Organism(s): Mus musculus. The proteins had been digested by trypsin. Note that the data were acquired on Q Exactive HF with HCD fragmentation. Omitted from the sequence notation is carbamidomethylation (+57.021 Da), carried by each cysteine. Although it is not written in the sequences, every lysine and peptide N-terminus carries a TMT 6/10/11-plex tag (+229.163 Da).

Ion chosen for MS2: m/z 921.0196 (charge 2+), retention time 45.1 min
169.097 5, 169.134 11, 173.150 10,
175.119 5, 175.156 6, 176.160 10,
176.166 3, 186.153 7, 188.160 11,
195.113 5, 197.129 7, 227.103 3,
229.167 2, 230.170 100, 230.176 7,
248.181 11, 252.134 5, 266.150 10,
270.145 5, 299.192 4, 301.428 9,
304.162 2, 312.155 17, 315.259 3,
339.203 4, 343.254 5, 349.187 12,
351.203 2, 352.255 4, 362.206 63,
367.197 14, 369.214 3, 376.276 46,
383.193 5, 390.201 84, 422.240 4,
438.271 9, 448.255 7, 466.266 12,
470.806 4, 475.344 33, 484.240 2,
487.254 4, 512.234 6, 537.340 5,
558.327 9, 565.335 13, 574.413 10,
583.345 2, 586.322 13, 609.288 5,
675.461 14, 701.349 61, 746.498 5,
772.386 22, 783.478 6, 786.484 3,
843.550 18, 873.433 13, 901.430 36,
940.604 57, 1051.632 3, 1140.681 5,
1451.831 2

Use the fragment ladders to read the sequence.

Given a precursor m/z of 921.0196 and a charge of 2+, the neutral mass equals 1840.025 Da.

y ladder from the C-terminus, baseline water + proton = 19.018:
y1 376.276: +357.258 = K(+229.16)
y2 475.344: +99.068 = V
y3 574.413: +99.069 = V
y4 675.461: +101.048 = T
y5 746.498: +71.037 = A
y6 843.550: +97.052 = P
y7 940.604: +97.054 = P
y9 1140.681: +200.077 = a gap that may be A + E (this step gives no order)
y(n) 1451.831: +311.150 = a gap of unknown composition
What remains between the final y ion and the whole peptide (MH+)? 389.20 = C(+57.02) with the terminal +229.16

From a start of one proton (1.007), the b ions read from the N-terminal end:
b1 390.201: +389.194 = C(+57.02) with the terminal +229.16
b2 487.254: +97.053 = P
b3 586.322: +99.068 = V
b4 701.349: +115.027 = D
b5 772.386: +71.037 = A
b6 901.430: +129.044 = E

It matches CPVDAEPPATVVK, which is 1840.017 Da by calculation.

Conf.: 99%
Interpreted peaks:
169.097 → PA internal
169.134 → PV-CO internal
195.113 → PP internal
197.129 → PV internal
227.103 → EP internal
230.170 → cleaved tag
252.134 → PAT-H2O internal
266.150 → PPA internal
270.145 → PAT internal
312.155 → PVD internal
362.206 → a1
367.197 → PPAT internal
369.214 → PATV internal
376.276 → y1
383.193 → PVDA internal
390.201 → b1
466.266 → PPATV internal
470.806 → y7 2+
475.344 → y2
487.254 → b2
512.234 → PVDAE internal
558.327 → a3
565.335 → PPATVV internal
574.413 → y3
586.322 → b3
609.288 → PVDAEP internal
675.461 → y4
701.349 → b4
746.498 → y5
772.386 → b5
843.550 → y6
873.433 → a6
901.430 → b6
940.604 → y7
1051.632 → y8-H2O
1140.681 → y9
1451.831 → y12